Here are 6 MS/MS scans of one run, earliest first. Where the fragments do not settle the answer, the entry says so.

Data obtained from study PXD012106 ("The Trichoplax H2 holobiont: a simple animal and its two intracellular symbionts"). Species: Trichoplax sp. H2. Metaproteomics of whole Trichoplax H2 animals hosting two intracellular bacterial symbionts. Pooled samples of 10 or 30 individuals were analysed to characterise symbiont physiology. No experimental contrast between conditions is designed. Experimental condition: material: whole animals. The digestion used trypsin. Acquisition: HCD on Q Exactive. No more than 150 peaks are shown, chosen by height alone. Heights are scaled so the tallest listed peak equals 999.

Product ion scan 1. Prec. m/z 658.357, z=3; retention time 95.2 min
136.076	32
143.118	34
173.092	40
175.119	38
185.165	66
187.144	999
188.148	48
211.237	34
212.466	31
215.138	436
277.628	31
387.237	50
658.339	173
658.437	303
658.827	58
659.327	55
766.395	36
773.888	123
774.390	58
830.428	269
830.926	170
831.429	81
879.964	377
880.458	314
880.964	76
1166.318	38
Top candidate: no reliable match
Precursor neutral mass: 1972.049 Da

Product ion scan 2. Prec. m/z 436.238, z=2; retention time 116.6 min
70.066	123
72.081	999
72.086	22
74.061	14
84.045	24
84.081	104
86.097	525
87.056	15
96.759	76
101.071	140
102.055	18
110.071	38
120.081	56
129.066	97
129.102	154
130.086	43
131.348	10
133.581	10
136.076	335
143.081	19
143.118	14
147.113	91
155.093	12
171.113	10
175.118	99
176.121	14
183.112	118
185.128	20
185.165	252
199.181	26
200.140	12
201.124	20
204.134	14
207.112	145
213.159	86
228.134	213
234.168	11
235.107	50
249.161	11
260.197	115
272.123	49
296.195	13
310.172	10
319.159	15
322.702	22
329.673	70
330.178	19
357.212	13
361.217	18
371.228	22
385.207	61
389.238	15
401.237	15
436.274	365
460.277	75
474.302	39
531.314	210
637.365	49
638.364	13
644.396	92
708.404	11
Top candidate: YAYLSVR (more likely than not)
Precursor neutral mass: 870.461 Da
Identified fragments: 72.081 (immonium V), 86.097 (immonium L/I), 136.076 (immonium Y), 207.112 (a2), 183.112 (internal LS-H2O), 175.118 (y1), 235.107 (b2), 637.365 (y5), 474.302 (y4), 201.124 (internal LS), 361.217 (y3), 176.121 (y1 isotope), 638.364 (y5 isotope), 708.404 (y6)

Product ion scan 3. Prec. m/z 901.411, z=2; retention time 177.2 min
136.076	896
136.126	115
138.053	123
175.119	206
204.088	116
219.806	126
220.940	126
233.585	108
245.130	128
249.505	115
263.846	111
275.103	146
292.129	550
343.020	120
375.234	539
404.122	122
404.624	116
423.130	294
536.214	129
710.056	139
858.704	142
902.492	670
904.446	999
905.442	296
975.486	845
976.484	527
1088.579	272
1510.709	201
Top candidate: unidentified
Precursor neutral mass: 1800.807 Da

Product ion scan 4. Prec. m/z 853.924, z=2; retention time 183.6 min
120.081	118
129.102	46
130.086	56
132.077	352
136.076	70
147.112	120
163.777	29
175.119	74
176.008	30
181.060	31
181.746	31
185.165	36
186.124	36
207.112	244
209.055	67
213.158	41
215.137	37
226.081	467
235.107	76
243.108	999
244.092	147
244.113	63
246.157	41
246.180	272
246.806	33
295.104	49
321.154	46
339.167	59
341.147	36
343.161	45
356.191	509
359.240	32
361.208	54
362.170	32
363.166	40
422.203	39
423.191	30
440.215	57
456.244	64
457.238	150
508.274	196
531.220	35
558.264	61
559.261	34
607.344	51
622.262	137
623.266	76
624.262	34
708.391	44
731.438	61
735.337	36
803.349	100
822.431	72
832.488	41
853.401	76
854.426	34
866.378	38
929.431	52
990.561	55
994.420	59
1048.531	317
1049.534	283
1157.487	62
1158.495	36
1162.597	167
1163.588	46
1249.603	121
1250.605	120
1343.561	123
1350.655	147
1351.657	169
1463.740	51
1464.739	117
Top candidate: no confident match
Precursor neutral mass: 1705.833 Da

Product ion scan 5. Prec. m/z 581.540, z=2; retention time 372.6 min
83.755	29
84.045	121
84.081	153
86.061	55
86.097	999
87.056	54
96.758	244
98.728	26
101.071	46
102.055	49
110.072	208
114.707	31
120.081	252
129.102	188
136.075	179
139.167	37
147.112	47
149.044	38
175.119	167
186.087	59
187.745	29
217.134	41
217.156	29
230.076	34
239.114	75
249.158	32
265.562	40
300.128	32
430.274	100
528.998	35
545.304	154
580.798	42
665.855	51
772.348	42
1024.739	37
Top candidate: no confident match
Precursor neutral mass: 1161.065 Da

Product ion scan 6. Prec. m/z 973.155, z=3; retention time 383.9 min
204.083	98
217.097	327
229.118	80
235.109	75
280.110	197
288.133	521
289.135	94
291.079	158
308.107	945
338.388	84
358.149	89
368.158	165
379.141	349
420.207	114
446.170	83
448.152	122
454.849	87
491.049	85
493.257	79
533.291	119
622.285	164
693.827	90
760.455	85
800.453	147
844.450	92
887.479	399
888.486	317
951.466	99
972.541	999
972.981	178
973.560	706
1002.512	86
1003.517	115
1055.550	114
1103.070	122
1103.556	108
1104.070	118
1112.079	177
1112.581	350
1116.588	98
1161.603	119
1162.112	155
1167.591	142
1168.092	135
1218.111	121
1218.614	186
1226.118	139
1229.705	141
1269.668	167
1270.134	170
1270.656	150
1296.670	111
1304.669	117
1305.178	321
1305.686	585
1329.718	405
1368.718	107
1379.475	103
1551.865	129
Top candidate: no reliable match
Precursor neutral mass: 2916.443 Da